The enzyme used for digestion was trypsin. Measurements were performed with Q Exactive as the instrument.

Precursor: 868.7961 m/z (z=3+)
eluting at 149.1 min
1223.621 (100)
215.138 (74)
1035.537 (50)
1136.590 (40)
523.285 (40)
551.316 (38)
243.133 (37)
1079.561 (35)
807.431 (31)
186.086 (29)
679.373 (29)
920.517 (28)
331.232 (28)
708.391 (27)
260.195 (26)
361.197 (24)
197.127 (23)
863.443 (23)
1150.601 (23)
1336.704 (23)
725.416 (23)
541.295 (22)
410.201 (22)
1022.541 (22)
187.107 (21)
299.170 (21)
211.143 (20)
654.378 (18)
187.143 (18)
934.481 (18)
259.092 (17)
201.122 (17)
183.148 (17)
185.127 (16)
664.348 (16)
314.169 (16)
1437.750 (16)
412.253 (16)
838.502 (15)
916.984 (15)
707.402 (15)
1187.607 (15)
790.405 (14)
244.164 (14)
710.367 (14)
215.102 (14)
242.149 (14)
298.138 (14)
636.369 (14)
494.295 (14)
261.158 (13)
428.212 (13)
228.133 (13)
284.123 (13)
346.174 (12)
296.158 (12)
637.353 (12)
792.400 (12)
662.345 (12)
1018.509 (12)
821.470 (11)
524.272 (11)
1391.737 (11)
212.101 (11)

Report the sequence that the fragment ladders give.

The precursor ion at m/z 868.7961 carries charge 3+, so its neutral mass is 2603.366 Da.

y ions, from the C-terminus, starting at water plus a proton (19.018):
y2 260.195: +241.177 = a mass that would fit K + L/I
y3 331.232: +71.037 = A
y4 494.295: +163.063 = Y
y5 551.316: +57.021 = G
y6 679.373: +128.057 = Q
y7 807.431: +128.058 = Q
y8 920.517: +113.086 = L/I
y9 1035.537: +115.020 = D
y10 1136.590: +101.053 = T
y11 1223.621: +87.031 = S
y12 1336.704: +113.083 = L/I
y13 1437.750: +101.046 = T
What is left from the last y ion to MH+: 1166.62 = an open gap

b ladder, starting at 1.007 for a proton, read from the N-terminus:
b2 243.133: +242.126 = a mass that would fit E + L/I, or K + N
b3 314.169: +71.036 = A
b4 428.212: +114.043 = N
b5 541.295: +113.083 = L/I
b6 654.378: +113.083 = L/I
b7 725.416: +71.038 = A
b8 838.502: +113.086 = L/I

The complement of y 1437.750 lies 329.13 from b 838.502: an open gap

The steps fix <242.126>ANLLAL<329.13>TLSTDLQQGYA<241.177>, where a mass stands for residues that they leave open. Mass does not tell L from I, so L stands for either.

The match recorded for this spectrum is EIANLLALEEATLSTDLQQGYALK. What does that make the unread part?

242.126 = EI (calculated 242.127)
329.13 = EEA (calculated 329.122)
241.177 = LK (calculated 241.179)
The peptide's calculated mass is 2603.369 Da.

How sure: 0.99
Assignments: internal IA at 185.127; internal AN at 186.086; internal LS at 201.122; a2 at 215.138; internal NL at 228.133; internal LQ at 242.149; b2 at 243.133; internal EE at 259.092; y2 at 260.195; b3-H2O at 296.158; internal IAN at 299.170; b3 at 314.169; y3 at 331.232; b4-H2O at 410.201; internal IANL at 412.253; b4 at 428.212; y4 at 494.295; b5-H2O at 523.285; b5-NH3 at 524.272; b5 at 541.295; y5 at 551.316; b6-H2O at 636.369; b6-NH3 at 637.353; b6 at 654.378; y6-NH3 at 662.345; y6 at 679.373; b7-H2O at 707.402; b7-NH3 at 708.391; y13-H2O²⁺ at 710.367; b7 at 725.416; y7-NH3 at 790.405; y7 at 807.431; b8-NH3 at 821.470; b8 at 838.502; y8 at 920.517; y9-NH3 at 1018.509; y9 at 1035.537; b10-NH3 at 1079.561; y10 at 1136.590; b11-NH3 at 1150.601; y11 at 1223.621; y12 at 1336.704; y13 at 1437.750